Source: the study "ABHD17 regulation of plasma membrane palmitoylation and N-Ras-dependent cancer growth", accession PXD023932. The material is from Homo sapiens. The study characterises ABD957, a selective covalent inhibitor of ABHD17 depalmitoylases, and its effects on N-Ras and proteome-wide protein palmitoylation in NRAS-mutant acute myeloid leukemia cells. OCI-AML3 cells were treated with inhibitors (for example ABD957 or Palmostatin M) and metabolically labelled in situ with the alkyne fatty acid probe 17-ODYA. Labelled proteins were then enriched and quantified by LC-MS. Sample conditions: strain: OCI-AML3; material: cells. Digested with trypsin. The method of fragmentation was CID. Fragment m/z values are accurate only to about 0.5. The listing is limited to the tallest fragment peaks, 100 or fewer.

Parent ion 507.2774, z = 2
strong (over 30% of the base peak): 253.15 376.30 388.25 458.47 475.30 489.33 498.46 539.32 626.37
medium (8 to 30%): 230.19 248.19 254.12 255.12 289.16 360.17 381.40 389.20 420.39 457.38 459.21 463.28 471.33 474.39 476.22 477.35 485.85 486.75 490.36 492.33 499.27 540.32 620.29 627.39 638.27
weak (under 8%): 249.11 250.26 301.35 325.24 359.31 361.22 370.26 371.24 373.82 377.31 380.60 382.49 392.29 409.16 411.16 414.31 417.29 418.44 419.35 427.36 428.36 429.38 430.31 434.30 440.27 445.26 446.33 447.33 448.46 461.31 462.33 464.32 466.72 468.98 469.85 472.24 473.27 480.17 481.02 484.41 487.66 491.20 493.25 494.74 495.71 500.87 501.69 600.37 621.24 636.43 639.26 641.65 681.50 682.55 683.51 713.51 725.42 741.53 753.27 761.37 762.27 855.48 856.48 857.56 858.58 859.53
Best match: SSNVSYK(tmt) - 99%
Modified residues: a TMT 6/10/11-plex tag on K7 | Formula: C41[13C]4H73N10[15N]O15 | Precursor error: +1.0 ppm | Explained intensity: 42% | Cleavages seen: 5 of 6 | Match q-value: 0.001 | Protein: Cation-independent mannose-6-phosphate receptor (IGF2R, P11717) | Residues: 2346-2352 | Species: Homo sapiens | Order not fixed by the main ion series: none
Fragment matches: y1+ (376.30) | y2+ (539.32) | y3+ (626.37) | y4+ (725.42) | y5++ (420.39) | b3+ (289.16) | b4+ (388.25) | b5+ (475.30) | b6+ (638.27) | b4-H2O+ (370.26) | b6-H2O+ (620.29) | a4+ (360.17) | precursor-H2O++ (498.46) | y1+ isotope (377.31) | b4+ isotope (389.20) | b5+ isotope (476.22) | y2+ isotope (540.32) | y3+ isotope (627.39) | b6+ isotope (639.26)